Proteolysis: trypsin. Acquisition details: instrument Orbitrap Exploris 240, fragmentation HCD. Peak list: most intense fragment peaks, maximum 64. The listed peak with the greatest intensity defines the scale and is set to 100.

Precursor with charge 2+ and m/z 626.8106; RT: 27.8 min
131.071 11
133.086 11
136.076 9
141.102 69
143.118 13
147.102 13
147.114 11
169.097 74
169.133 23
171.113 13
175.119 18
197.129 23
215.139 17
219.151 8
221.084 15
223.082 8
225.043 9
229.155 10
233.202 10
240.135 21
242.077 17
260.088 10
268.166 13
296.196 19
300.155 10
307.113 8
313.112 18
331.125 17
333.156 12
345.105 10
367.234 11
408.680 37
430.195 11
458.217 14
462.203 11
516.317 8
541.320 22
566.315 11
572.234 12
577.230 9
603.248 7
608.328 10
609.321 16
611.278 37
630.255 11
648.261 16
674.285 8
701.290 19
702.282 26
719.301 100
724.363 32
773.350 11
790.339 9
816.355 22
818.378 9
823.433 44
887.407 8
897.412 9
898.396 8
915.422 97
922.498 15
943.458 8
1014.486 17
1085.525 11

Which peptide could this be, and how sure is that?
DGSAVVLGYTDR
ID confidence: confident

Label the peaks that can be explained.
  175.119 y1 +R
  611.278 y5
  724.363 y6 +L
  823.433 y7 +V
  922.498 y8 +V
  260.088 b3 +DGS
  331.125 b4 +A
  430.195 b5 +V
  242.077 b3-H2O
  313.112 b4-H2O
  136.076 Imm-Y

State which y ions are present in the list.
y1, y5, y6, y7 and y8.

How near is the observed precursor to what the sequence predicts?
The m/z calculates to 626.8120, so the error is -2.3 ppm.

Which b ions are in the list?
b3, b4 and b5.